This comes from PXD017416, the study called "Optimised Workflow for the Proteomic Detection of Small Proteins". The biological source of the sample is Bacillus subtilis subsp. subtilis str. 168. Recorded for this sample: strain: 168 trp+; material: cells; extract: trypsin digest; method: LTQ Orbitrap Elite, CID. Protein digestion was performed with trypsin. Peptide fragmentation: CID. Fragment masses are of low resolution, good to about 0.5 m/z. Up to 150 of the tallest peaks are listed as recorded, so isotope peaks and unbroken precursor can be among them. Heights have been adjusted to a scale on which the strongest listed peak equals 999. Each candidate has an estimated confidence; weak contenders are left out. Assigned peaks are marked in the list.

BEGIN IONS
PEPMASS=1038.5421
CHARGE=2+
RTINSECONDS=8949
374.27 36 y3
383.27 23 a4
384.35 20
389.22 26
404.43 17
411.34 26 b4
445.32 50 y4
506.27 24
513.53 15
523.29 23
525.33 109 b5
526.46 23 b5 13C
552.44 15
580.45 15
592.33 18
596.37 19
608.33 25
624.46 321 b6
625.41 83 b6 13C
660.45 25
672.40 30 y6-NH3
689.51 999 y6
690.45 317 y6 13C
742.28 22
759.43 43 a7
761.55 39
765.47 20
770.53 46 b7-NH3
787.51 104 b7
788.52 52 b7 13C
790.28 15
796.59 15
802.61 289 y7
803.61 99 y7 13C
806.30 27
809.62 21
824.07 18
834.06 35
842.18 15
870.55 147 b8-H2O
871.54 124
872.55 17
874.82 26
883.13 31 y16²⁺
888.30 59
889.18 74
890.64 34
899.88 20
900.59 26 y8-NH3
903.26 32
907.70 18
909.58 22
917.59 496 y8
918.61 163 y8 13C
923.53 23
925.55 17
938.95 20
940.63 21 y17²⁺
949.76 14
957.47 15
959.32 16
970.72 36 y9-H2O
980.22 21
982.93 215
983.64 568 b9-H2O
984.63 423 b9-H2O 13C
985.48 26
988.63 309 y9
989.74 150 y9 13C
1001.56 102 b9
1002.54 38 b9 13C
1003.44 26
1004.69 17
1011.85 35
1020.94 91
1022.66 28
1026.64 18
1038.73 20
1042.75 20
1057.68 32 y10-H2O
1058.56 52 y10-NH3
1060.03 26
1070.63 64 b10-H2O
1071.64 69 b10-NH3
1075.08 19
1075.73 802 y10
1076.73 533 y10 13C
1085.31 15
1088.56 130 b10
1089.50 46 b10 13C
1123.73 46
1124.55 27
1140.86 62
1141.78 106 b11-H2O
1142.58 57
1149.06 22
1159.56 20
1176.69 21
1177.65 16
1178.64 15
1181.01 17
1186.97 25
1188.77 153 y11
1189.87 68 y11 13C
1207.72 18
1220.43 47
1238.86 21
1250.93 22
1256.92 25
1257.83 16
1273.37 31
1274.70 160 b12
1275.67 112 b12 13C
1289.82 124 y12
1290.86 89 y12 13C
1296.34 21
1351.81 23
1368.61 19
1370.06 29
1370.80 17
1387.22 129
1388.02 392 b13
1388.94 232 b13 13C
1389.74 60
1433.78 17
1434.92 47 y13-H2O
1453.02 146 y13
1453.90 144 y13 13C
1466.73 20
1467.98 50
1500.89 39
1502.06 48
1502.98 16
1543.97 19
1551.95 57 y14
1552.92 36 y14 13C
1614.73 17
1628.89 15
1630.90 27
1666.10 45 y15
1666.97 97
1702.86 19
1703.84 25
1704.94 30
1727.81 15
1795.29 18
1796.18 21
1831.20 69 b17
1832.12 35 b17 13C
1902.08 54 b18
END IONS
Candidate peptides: {"(+26)-LGDVNVYTISADLPFAQAR": "90%"}
PTMs: an acetaldehyde adduct on the N-terminus
Calculated mass: 2075.0688 Da
Share of listed intensity explained: 76%
Bonds covered: 16 of 18
Protein: Thiol peroxidase (tpx, P80864)
Order not fixed by the main ion series: L1-G2, P14-F15